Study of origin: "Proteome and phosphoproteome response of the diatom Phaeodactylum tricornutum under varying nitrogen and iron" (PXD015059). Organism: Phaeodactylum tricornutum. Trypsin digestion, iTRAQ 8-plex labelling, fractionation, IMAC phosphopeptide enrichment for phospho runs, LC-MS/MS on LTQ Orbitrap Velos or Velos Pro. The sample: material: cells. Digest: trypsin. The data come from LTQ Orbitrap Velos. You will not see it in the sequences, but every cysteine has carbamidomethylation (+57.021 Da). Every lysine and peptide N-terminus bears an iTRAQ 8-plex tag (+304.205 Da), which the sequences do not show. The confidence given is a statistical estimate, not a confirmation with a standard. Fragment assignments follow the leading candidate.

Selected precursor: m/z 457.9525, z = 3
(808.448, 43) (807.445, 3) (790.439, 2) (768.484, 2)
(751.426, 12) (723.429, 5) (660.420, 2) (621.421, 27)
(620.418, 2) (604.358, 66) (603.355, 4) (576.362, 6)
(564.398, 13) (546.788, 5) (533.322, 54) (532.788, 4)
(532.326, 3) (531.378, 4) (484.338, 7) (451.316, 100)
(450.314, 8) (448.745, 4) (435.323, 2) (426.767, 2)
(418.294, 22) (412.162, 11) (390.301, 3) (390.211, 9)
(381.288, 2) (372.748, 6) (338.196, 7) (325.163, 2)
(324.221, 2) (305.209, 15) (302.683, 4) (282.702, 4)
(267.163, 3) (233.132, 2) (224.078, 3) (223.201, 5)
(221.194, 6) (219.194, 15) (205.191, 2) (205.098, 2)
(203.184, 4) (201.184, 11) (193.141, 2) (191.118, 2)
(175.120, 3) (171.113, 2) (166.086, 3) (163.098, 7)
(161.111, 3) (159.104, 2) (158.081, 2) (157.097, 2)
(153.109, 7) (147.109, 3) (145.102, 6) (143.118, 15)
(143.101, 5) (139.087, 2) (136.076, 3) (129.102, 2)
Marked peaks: y(1) 451.316, y(2) 564.398, y(2)^2+ 282.702, y(3) 621.421, y(4) 768.484, b(1) 418.294, b(2) 533.322, b(3) 604.358, b(4) 751.426, b(5) 808.448, b(5)-H2O 790.439, a(1) 390.301, a(3) 576.362, a(4) 723.429, internal-GI-CO 143.118, internal-GI 171.113, internal-FG 205.098, intact tag 305.209
Likeliest peptide: IDAFGIK
ID confidence: very high
Also possible: nothing close
Formula: C50[13C]14H106N14[15N]2O16
Mass error: -1.9 ppm
Source protein: Exocyst complex subunit EXOC6/Sec15 C-terminal domain-containing protein (PHATRDRAFT_42858, B7FPT6)
Protein's organism: Phaeodactylum tricornutum
Observed mass: 1370.836 Da
Residues whose order the peaks leave open: none